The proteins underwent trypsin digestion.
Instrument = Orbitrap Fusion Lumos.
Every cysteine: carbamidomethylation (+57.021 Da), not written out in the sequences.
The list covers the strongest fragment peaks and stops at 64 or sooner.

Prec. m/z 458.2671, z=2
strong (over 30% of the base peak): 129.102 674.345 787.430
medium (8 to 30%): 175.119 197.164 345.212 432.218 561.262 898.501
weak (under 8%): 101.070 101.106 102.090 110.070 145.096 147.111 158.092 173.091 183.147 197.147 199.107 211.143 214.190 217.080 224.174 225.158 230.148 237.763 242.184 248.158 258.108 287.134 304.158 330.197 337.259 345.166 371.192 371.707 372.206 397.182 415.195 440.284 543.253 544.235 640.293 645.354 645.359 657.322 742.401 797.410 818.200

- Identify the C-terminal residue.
  Residue: arginine (R).

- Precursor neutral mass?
  First m/z − 1.00728, then × 2: 914.520 Da.

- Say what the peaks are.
  - 175.119: y1 +R
- 304.158: y2 +E
- 432.218: y3 +Q
- 561.262: y4 +E
- 674.345: y5 +L
- 787.430: y6 +L
- 242.184: b2 +KL
- 158.092: y1-NH3
- 287.134: y2-NH3
- 415.195: y3-NH3
- 543.253: y4-H2O
- 544.235: y4-NH3
- 657.322: y5-NH3
- 224.174: b2-H2O
- 225.158: b2-NH3
- 337.259: b3-H2O
- 101.106: a1
- 214.190: a2
- 258.108: int(EQ)
- 371.192: int(LEQ)
- 101.070: Q immonium

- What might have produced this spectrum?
  KLLEQER [almost certain]

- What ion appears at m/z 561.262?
  At m/z 561.262: y4, corresponding to the last 4 residues (EQER), charge 1+.

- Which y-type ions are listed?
  y1, y2, y3, y4, y5 and y6.

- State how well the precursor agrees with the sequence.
  theoretical_mz=458.2665; error=+1.2 ppm.